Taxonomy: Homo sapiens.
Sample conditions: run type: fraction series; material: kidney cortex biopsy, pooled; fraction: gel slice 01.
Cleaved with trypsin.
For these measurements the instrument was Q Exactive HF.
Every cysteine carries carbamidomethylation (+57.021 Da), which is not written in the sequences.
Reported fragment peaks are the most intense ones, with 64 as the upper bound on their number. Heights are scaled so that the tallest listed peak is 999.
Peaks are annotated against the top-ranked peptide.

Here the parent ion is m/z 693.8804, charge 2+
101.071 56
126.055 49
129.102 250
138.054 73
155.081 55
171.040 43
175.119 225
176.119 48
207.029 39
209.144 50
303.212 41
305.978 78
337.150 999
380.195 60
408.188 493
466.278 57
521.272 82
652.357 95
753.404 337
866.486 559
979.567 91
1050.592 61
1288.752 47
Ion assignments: 175.12 y(1) +R | 303.21 y(2) +K | 466.28 y(3) +Y | 652.36 y(4) +W | 753.40 y(5) +T | 866.49 y(6) +I | 979.57 y(7) +I | 337.15 b(3) +[Gln->pyro-Glu]-QPQ | 408.19 b(4) +A | 521.27 b(5) +I | 380.20 a(4) | 101.07 imm(Q)
Candidate peptides:
#1 [Gln->pyro-Glu]-QPQAIITWYKR (prob. 0.99)
Modifications: cyclisation to pyroglutamate on the N-terminus
Calculated mass: 1385.7456 Da
Share of listed intensity explained: 80%
Cleavages seen: 8 of 10
Order taken from the database: Q1-Q3